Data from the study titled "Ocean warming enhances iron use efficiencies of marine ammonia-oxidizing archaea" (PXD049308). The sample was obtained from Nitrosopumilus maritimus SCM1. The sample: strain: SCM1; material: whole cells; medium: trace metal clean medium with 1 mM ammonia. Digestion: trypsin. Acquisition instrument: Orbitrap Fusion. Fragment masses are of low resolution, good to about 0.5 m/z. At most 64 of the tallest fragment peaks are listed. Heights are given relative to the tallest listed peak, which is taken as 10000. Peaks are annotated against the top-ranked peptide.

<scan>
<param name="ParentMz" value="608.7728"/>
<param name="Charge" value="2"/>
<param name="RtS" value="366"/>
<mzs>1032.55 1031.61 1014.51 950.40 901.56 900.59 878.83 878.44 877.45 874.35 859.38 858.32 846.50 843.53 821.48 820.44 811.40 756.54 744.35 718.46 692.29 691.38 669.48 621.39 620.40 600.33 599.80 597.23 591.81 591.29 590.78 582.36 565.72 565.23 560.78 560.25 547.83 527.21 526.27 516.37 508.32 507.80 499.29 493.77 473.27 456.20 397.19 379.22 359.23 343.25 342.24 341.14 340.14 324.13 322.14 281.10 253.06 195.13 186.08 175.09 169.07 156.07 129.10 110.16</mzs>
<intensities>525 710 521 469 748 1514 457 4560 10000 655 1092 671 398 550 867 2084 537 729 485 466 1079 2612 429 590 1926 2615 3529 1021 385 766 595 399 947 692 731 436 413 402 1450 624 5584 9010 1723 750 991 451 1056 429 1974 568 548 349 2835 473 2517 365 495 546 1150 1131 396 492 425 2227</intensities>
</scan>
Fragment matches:
359.23 y3
473.27 y4
620.40 y5
691.38 y6
820.44 y7
877.45 y8
1014.51 y9
507.80 y9^2
565.23 y10^2
340.14 b3
397.19 b4
526.27 b5
597.23 b6
744.35 b7
858.32 b8
342.24 y3-17
456.20 y4-17
859.38 y8-18
186.08 b2-17
322.14 b3-18
379.22 b4-18
175.09 a2 or y1
599.80 prec-18^2
110.16 imm(H)
527.21 b5 isotope
621.39 y5 isotope
692.29 y6 isotope
821.48 y7 isotope
878.44 y8 isotope
Sequence: SDHGEAFNPSR, probability 99%
Modified residues: none
Molecular formula: C50H73N17O19
Monoisotopic mass: 1215.5269 Da
Intensity explained: 67%
Cleavages seen: 8 of 10
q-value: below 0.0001
Species: Nitrosopumilus maritimus
Precursor neutral mass: 1215.531 Da